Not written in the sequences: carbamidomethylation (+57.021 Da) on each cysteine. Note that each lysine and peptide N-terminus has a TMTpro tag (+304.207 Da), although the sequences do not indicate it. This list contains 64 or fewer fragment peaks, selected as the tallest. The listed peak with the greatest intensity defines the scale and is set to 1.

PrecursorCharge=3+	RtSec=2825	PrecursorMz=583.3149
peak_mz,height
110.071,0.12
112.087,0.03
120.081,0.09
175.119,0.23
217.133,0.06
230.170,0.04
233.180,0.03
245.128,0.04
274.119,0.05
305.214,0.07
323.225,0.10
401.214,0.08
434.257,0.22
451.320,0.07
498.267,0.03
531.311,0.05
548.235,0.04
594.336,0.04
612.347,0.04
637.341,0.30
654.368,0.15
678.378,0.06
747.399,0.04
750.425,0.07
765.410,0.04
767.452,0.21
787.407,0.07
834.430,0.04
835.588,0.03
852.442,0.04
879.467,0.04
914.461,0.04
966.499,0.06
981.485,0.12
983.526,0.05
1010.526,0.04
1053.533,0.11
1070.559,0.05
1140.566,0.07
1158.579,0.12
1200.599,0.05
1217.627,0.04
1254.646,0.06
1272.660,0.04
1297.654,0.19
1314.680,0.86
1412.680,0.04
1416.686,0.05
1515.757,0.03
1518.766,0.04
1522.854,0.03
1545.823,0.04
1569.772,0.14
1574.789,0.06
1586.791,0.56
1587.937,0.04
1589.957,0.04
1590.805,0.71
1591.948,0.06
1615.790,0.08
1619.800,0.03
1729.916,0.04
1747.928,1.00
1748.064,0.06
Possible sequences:
1. EPFSSEIPRPER, probability 99%
Molecular formula: C71[13C]7H123N19[15N]2O24 | Calculated monoisotopic mass: 1746.9225 Da | Matched intensity: 60% | Bond coverage: 9 of 11 | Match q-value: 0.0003 | Neutral mass: 1746.923 Da | Residues the ladder does not order: P8-R9, P10-E11
Peak annotations:
1747.928	parent
1314.680	y11
637.341	y5-NH3
175.119	y1
434.257	b1
767.452	y6
1297.654	y11-NH3
654.368	y5
981.485	b6
1053.533	y9-NH3
120.081	imm(F)
401.214	y3
750.425	y6-NH3
787.407	b11²⁺
305.214	whole tag
217.133	internal PF-CO
678.378	b3
966.499	y8-NH3
531.311	b2
1070.559	y9
1200.599	y10-NH3
983.526	y8
834.430	b5-H2O
548.235	internal PFSSE
747.399	b4-H2O
852.442	b5
1217.627	y10
245.128	internal PF
879.467	y7-NH3
765.410	b4
112.087	imm(R-NH3)

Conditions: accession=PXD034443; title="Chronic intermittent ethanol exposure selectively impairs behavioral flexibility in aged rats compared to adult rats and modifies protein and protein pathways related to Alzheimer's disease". Source species: Rattus norvegicus. Experimental condition: material: hippocampus; time: aged (70 weeks old at start); tmt mix: ethanol gavage and water gavage rats; fraction: 18. Proteins were cut into peptides with trypsin. The experiment used Q Exactive HF as its mass spectrometer.